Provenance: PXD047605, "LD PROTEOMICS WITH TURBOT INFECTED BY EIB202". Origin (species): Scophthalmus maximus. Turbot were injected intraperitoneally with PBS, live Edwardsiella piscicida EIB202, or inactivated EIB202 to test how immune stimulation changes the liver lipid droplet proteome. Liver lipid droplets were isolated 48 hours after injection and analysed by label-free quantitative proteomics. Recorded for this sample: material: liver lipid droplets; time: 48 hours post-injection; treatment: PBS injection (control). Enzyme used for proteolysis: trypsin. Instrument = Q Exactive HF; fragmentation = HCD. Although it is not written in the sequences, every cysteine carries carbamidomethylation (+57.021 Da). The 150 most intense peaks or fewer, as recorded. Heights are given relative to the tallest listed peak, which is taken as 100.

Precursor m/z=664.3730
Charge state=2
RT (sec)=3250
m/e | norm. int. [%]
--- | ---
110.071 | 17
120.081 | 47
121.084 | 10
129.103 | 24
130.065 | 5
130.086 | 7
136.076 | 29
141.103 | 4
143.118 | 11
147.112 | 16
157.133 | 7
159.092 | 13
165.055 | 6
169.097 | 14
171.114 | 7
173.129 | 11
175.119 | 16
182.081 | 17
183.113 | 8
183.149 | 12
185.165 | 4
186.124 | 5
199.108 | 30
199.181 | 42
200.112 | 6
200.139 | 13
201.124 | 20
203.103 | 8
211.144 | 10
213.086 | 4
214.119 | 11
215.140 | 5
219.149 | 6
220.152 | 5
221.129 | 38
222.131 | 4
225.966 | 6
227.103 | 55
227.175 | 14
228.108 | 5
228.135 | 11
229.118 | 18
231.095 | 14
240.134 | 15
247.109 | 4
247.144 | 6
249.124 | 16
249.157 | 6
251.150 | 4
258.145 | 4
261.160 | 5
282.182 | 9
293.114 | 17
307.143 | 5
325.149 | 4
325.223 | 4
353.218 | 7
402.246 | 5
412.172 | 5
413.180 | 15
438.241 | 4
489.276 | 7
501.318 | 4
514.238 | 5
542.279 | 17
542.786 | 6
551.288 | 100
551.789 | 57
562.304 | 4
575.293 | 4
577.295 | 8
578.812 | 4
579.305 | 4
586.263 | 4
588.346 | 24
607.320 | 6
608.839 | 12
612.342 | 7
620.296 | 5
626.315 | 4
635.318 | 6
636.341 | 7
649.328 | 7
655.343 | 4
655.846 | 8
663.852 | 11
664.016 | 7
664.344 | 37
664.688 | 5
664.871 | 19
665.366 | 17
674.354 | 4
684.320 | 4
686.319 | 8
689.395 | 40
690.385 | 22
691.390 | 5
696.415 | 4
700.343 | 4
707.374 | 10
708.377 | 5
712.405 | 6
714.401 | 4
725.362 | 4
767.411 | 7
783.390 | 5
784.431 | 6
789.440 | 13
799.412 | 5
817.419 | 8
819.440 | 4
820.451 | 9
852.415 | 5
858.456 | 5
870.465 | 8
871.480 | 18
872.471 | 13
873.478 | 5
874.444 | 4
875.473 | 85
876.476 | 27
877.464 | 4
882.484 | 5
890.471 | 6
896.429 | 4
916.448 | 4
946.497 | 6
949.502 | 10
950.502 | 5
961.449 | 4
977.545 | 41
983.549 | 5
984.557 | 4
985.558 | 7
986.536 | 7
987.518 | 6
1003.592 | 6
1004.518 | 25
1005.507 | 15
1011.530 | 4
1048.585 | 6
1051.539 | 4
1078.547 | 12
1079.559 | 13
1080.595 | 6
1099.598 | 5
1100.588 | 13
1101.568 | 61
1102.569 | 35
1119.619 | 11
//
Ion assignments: 175.119 y1, 402.246 y3, 501.318 y4, 588.346 y5, 689.395 y6, 875.473 y7, 438.241 y7 2+, 1004.518 y8, 1101.568 y9, 551.288 y9 2+, 227.175 b2, 542.279 y9-H2O 2+, 199.181 a2, 413.180 int. PEW, 159.092 Imm-W, 542.786 y9-H2O 2+ 13C, 551.789 y9 2+ 13C, 876.476 y7 13C, 1102.569 y9 13C
Sequence: LIPEWTSVNLR
Posterior probability: 99%
Precursor mass error: +1.4 ppm
Observed mass: 1326.731 Da
Probable co-eluting peptide: TFEEIADVFQK [z=2] - 147.112 y1, 249.124 b2, 620.296 b5, 707.374 y6, 820.451 y7, 949.502 y8, 1078.547 y9